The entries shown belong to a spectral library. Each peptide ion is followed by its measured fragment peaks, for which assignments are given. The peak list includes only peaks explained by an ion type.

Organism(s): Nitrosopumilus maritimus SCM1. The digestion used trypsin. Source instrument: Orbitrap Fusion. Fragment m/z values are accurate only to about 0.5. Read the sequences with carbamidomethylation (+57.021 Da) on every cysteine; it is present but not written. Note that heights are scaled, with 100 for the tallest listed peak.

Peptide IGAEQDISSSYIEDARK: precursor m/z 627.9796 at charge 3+
171.11 : 33 [b2];
374.25 : 23 [y3];
578.33 : 18 [y10²⁺];
618.39 : 48 [y5];
619.40 : 21 [y5 13C];
713.40 : 20 [y6-H2O];
731.42 : 100 [y6];
884.93 : 28 [y16²⁺];
981.60 : 19 [y8];
1068.61 : 21 [y9];
1155.65 : 34 [y10];
1156.64 : 17 [y10 13C]
Conf.: 0.99

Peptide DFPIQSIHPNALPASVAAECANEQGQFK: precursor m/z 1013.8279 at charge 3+
235.12 : 19 [a2];
294.20 : 22 [y2];
479.26 : 42 [y4];
607.41 : 18 [y5];
736.43 : 17 [y6];
850.42 : 32 [y7];
851.51 : 15 [y7 13C];
879.99 : 13 [b17²⁺];
921.49 : 45 [y8];
922.51 : 13 [y8 13C];
938.47 : 14 [b8];
1081.52 : 48 [y9];
1082.52 : 30 [y9 13C];
1210.62 : 62 [y10];
1211.59 : 27 [y10 13C];
1220.68 : 20 [b11];
1281.64 : 53 [y11];
1282.61 : 39 [y11 13C];
1333.71 : 100 [b12];
1334.70 : 62 [b12 13C];
1352.68 : 52 [y12];
1353.64 : 31 [y12 13C];
1706.82 : 13 [y16]
Conf.: 0.99

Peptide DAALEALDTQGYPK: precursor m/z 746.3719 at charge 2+
136.06 : 19 [imm. Y];
159.11 : 13 [a2];
187.10 : 57 [b2];
244.18 : 54 [y2];
258.13 : 100 [b3];
343.14 : 12 [a4];
371.22 : 22 [b4];
407.29 : 12 [y3];
464.29 : 25 [y4];
500.31 : 18 [b5];
571.26 : 10 [b6];
693.43 : 19 [y6];
737.42 : 19 [precursor-H2O²⁺];
808.50 : 37 [y7];
809.48 : 21 [y7 13C];
921.56 : 42 [y8];
922.51 : 24 [y8 13C];
992.57 : 62 [y9];
993.56 : 32 [y9 13C];
1121.57 : 67 [y10];
1122.56 : 40 [y10 13C];
1234.63 : 23 [y11];
1235.68 : 14 [y11 13C]
Conf.: 0.99

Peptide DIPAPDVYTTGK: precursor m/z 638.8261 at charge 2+
201.16 : 49 [a2];
204.11 : 2 [y2];
229.14 : 7 [b2];
305.15 : 4 [y3];
326.21 : 2 [b3];
406.25 : 6 [y4];
431.73 : 2 [y8-H2O²⁺];
440.74 : 58 [y8²⁺];
524.86 : 34 [y10²⁺];
569.35 : 9 [y5];
668.41 : 8 [y6];
669.44 : 2 [y6 13C];
783.44 : 7 [y7];
784.47 : 4 [y7 13C];
862.51 : 2 [y8-H2O];
880.51 : 100 [y8];
951.52 : 17 [y9];
952.49 : 6 [y9 13C];
1048.56 : 36 [y10]
Conf.: 0.99

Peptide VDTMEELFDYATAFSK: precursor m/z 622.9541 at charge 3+
187.14 : 24 [a2];
215.12 : 29 [b2];
234.18 : 42 [y2];
316.20 : 22 [b3];
381.29 : 46 [y3];
452.31 : 40 [y4];
453.35 : 13 [y4 13C];
553.34 : 76 [y5];
554.28 : 19 [y5 13C];
687.26 : 24 [b6-H2O];
705.30 : 39 [b6];
787.46 : 69 [y7];
788.48 : 25 [y7 13C];
800.37 : 16 [b7-H2O];
818.37 : 29 [b7];
884.42 : 14 [y15²⁺ or y8-H2O];
885.46 : 14 [y8-NH3];
902.49 : 100 [y8];
903.48 : 40 [y8 13C];
1049.57 : 39 [y9];
1050.51 : 22 [y9 13C]
Conf.: 0.99